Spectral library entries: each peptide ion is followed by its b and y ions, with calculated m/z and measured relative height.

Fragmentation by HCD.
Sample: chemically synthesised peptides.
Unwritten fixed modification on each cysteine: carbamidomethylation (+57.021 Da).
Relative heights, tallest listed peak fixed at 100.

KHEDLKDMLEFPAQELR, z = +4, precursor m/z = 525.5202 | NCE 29
• 175.12/14 "y1"
• 266.16/6 "b2"
• 273.16/4 "y4(2+)"
• 288.20/22 "y2"
• 308.67/7 "y5(2+)"
• 357.20/100 "y6(2+)"
• 395.20/4 "b3"
• 413.87/3 "b10(3+)"
• 417.25/23 "y3"
• 430.73/11 "y7(2+)"
• 499.24/9 "b8(2+)"
• 510.23/7 "b4"
• 545.30/78 "y4"
• 555.78/17 "b9(2+)"
• 616.34/55 "y5"
• 620.31/77 "b10(2+)"
• 623.31/11 "b5"
• 693.84/90 "b11(2+)"
• 713.39/71 "y6"
• 751.41/4 "b6"
• 777.88/6 "b13(2+)"
• 860.46/3 "y7"

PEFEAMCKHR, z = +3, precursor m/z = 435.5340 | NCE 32
• 156.59/6 "y2(2+)"
• 175.12/100 "y1"
• 227.10/38 "b2"
• 300.66/11 "y4(2+)"
• 312.18/54 "y2"
• 366.18/14 "y5(2+)"
• 374.17/14 "b3"
• 401.69/27 "y6(2+)"
• 440.27/37 "y3"
• 466.22/19 "y7(2+)"
• 503.21/13 "b4"
• 539.75/28 "y8(2+)"
• 574.25/14 "b5"
• 600.30/68 "y4"
• 604.27/21 "y9(2+)"
• 731.34/34 "y5"
• 802.38/56 "y6"
• 931.42/31 "y7"
• 1078.49/4 "y8"

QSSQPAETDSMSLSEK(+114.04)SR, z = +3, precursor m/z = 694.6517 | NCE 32
• 175.12/9 "y1"
• 216.10/20 "b2"
• 262.15/11 "y2"
• 303.13/11 "b3"
• 360.69/5 "y5(2+)"
• 417.23/3 "y6(2+)"
• 431.19/18 "b4"
• 460.74/3 "y7(2+)"
• 504.29/19 "y3"
• 528.24/2 "b5"
• 569.78/1 "y9(2+)"
• 599.28/7 "b6"
• 627.29/1 "y10(2+)"
• 633.33/24 "y4"
• 677.82/3 "y11(2+)"
• 720.36/100 "y5"
• 728.32/10 "b7"
• 742.34/3 "y12(2+)"
• 777.86/2 "y13(2+)"
• 826.38/32 "y14(2+)"
• 829.37/2 "b8"
• 833.45/35 "y6"
• 920.48/81 "y7"
• 944.40/4 "b9"
• 1031.43/6 "b10"
• 1051.52/16 "y8"
• 1138.55/17 "y9"
• 1253.58/11 "y10"
• 1354.63/12 "y11"
• 1483.67/6 "y12"
• 1651.76/2 "y14"

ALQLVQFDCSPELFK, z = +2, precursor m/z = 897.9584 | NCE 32
• 147.11/8 "y1"
• 185.13/20 "b2"
• 294.18/14 "y2"
• 313.19/100 "b3"
• 407.27/9 "y3"
• 426.27/42 "b4"
• 525.34/14 "b5"
• 536.31/2 "y4"
• 633.36/41 "y5"
• 653.40/3 "b6"
• 720.39/13 "y6"
• 800.47/2 "b7"
• 880.42/21 "y7"
• 995.45/24 "y8"
• 1142.52/37 "y9"
• 1270.58/45 "y10"
• 1369.65/34 "y11"
• 1482.73/15 "y12"
• 1610.79/1 "y13"